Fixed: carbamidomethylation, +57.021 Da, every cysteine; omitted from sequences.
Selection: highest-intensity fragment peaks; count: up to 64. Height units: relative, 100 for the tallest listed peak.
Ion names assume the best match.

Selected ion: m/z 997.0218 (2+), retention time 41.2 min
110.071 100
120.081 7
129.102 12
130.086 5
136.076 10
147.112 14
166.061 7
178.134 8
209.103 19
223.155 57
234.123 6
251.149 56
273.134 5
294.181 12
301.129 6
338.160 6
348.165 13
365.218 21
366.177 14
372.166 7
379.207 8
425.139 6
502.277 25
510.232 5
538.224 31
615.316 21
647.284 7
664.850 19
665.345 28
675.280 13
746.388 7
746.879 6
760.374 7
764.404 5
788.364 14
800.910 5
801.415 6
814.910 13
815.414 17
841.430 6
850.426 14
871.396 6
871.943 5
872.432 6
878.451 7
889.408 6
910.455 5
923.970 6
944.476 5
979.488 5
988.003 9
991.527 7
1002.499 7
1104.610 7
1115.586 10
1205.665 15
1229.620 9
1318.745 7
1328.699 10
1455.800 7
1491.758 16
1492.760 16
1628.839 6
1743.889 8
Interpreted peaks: y1 = 147.112 | y2 = 294.181 | y3 = 365.218 | y4 = 502.277 | y5 = 665.345 | y6 = 764.404 | y7 = 878.451 | y8 = 991.527 | y9 = 1104.610 | y10 = 1205.665 | y11 = 1318.745 | y12 = 1455.800 | y15++ = 871.943 | b2 = 251.149 | b3 = 366.177 | b5 = 538.224 | b6 = 675.280 | b7 = 788.364 | b8 = 889.408 | b9 = 1002.499 | b10 = 1115.586 | b11 = 1229.620 | b11++ = 615.316 | b12 = 1328.699 | b12++ = 664.850 | b13 = 1491.758 | b13++ = 746.388 | b14++ = 814.910 | b15++ = 850.426 | b16++ = 923.970 | y1-H2O = 129.102 | y1-NH3 = 130.086 | b3-H2O = 348.165 | b8-H2O = 871.396 | b15-H2O++ = 841.430 | a2 = 223.155 | a5 = 510.232 | a6 = 647.284 | a7 = 760.374 | precursor-H2O++ = 988.003 | HA internal = 209.103 | YH-CO internal = 273.134 | YH internal = 301.129 | YHA internal = 372.166 | DGDH internal = 425.139 | imm H = 110.071 | imm F = 120.081 | imm Y = 136.076 | b14++ iso1 = 815.414 | b13 iso1 = 1492.760
Best match: HIDGDHLTLLNVYHAFK (0.99)
PTMs: none
Error: +3.7 ppm
Protein's organism: Homo sapiens
Observed mass: 1992.029 Da
Order not shown by the fragments: H1-I2, G4-D5

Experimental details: Taxon: Homo sapiens. Sample conditions: run type: fraction series; strain: MHCC97H; material: cells; health: hepatocellular carcinoma; method: Q Exactive, data-dependent LC-MS/MS. Fragmentation by HCD.